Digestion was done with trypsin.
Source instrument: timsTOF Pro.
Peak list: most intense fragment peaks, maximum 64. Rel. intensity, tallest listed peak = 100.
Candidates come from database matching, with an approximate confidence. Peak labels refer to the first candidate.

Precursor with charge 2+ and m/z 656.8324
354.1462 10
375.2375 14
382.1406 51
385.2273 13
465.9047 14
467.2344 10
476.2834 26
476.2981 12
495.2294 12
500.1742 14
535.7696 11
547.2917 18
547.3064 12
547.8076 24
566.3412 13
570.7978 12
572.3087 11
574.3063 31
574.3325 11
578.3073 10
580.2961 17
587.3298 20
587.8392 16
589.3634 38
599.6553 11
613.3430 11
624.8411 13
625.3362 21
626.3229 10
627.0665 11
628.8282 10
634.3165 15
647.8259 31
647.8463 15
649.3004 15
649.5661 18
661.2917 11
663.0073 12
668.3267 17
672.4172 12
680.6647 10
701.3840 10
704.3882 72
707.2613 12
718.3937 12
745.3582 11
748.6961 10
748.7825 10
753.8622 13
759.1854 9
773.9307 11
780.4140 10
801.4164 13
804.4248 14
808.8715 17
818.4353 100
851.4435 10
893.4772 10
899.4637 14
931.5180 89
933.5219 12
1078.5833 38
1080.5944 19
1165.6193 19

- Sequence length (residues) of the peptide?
  Number of residues: 11.

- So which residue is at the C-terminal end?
  R (arginine).

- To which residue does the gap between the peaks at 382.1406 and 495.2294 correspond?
  gap=113.0888; residue=leucine or isoleucine (L/I); residue mass=113.0841

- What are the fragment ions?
  y3 +VTR 375.2375
y4 +T 476.2834
y5 +L 589.3634
y6 +D 704.3882
y7 +N 818.4353
y8 +L 931.5180
y9 +F 1078.5833
y10 +S 1165.6193
b3 +M(+15.99)SF 382.1406
b4 +L 495.2294
y7-NH3 801.4164
y10-H2O^2 574.3063
b6-NH3 707.2613
a3 354.1462
a4 467.2344
prec-H2O^2 647.8259

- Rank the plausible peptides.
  {"M(+15.99)SFLNDLTVTR": "99%"}

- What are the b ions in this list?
  b3 and b4.

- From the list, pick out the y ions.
  y3, y4, y5, y6, y7, y8, y9 and y10.

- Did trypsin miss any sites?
  None.

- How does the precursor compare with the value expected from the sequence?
  Since the calculated m/z is 656.8319, the error works out to +0.7 ppm.